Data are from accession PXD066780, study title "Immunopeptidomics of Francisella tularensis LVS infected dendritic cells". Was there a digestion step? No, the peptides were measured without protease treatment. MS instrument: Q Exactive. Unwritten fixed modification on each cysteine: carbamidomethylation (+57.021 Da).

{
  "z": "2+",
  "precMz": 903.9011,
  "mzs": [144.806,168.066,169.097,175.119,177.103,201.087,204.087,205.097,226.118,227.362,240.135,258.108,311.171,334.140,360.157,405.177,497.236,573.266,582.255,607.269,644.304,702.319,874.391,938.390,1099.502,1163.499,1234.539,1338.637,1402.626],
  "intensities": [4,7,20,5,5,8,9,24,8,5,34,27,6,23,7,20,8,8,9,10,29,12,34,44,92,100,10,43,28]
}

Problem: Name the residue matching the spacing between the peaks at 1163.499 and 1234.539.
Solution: The gap equals 71.040 and corresponds to alanine (A), which has a residue mass of 71.037.

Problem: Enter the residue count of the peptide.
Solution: Number of residues: 17.

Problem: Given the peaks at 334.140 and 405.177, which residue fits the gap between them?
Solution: A gap of 71.037 fits alanine (A), residue mass 71.037.

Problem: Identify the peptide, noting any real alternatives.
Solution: FGEAPAAPQPSM[+15.9949]SSEER
Conf.: confident

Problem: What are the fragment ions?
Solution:
y10	1163.499
y10-CH4SO	1099.502
y8	938.390
y13-CH4SO	1338.637
int APA	240.135
y8-CH4SO	874.391
b7	644.304
y13	1402.626
int GEA	258.108
b2	205.097
b3	334.140
int AP	169.097
b4	405.177
y5	607.269
y11	1234.539
y10++	582.255
int PQ	226.118
b6	573.266
int EA	201.087
int APAA	311.171
y1	175.119
a2	177.103

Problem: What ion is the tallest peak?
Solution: The ion observed at m/z 1163.499 is y10. It represents the last 10 residues (PQPSMSSEER), charge 1+.